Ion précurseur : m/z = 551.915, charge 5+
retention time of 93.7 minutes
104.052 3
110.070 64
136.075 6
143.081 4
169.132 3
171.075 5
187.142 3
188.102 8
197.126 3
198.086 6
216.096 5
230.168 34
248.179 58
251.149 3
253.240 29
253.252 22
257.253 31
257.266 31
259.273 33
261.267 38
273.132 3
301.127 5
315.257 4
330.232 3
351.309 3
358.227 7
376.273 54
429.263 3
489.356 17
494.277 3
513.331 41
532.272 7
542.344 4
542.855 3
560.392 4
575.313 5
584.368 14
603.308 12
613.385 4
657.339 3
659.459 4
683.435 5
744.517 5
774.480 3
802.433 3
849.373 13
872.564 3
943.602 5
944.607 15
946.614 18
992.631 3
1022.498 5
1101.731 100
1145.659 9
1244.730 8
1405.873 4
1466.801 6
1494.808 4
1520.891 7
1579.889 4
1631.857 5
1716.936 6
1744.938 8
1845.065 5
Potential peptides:
1. (tmt)-NTLHYTYLDTVGRPVIVAHK(tmt) | 90%
PTMs: a TMT 6/10/11-plex tag on the N-terminus and a TMT 6/10/11-plex tag on K20; Formula: C121[13C]8H205N31[15N]2O33; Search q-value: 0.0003; Organism: Mytilus galloprovincialis
Identified fragments: 110.07 = imm H, 136.08 = imm Y, 230.17 = intact tag, 376.27 = y1, 513.33 = y2, 584.37 = y3, 683.44 = y4, 992.63 = y7, 1405.87 = y11, 1520.89 = y12

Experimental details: The specimen is from Mytilus galloprovincialis. The study tests how two cryoprotectants, dimethyl sulfoxide and ethylene glycol, affect Mediterranean mussel oocytes, either alone with flash freezing or followed by monitored slow freezing, against seawater controls. Oocytes from four females were split into five treatments. The 20 samples were TMT-labelled and pooled, so each run holds a mix of conditions. Recorded for this sample: material: oocytes; multiplexed conditions: seawater control, DMSO 1.5 M, ethylene glycol 1.5 M, each cryoprotectant with flash freezing or monitored slow freezing; fraction: 7. Cleaved with trypsin. Acquisition was done on LTQ Orbitrap Elite.